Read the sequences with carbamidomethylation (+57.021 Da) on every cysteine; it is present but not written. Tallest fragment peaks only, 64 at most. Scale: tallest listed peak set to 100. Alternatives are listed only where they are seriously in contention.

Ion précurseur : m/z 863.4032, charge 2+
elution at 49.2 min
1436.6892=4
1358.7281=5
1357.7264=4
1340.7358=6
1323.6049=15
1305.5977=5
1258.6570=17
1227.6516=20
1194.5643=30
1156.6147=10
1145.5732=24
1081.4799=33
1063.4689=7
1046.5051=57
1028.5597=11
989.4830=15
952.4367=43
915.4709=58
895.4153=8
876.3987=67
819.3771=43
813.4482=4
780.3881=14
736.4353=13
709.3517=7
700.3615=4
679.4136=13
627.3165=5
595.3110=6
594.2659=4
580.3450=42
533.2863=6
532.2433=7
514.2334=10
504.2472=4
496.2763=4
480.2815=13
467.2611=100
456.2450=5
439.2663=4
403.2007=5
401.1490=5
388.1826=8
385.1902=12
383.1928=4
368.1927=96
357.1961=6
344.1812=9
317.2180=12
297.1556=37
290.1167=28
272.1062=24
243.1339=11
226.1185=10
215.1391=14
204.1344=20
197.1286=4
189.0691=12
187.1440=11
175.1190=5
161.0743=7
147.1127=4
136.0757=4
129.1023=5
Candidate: GMTLELEGDANDYLGK [99%]
Modifications: none
Bond coverage: 14 of 15
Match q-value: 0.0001
Protein match: Ferredoxin-dependent glutamate synthase 1 (gltB, P55037)
Protein's organism: Synechocystis sp.
Residues whose order the peaks leave open: G1-M2
Peaks accounted for: 129.1023 = y1-H2O, 136.0757 = immonium Y, 147.1127 = y1, 161.0743 = a2, 189.0691 = b2, 204.1344 = y2, 272.1062 = b3-H2O, 290.1167 = b3, 317.2180 = y3, 344.1812 = int TLE, 385.1902 = b4-H2O, 403.2007 = b4, 480.2815 = y4, 504.2472 = a5, 514.2334 = b5-H2O, 532.2433 = b5, 595.3110 = y5, 627.3165 = b6-H2O, 709.3517 = y6, 780.3881 = y7, 895.4153 = y8, 952.4367 = y9, 1063.4689 = y10-H2O, 1081.4799 = y10, 1194.5643 = y11, 1305.5977 = y12-H2O, 1323.6049 = y12, 1436.6892 = y13

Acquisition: Biological source: Synechocystis sp. PCC 6803 substr. GT-I. Sample conditions: strain: PCC 6803 substrain GT-I; material: cells; medium: BG-11; setting: turbidostat photobioreactor, artificial day-night light regime, 7% CO2. Digestion enzyme: trypsin. The peptide ions were fragmented by HCD; the mass spectrometer was Q Exactive HF.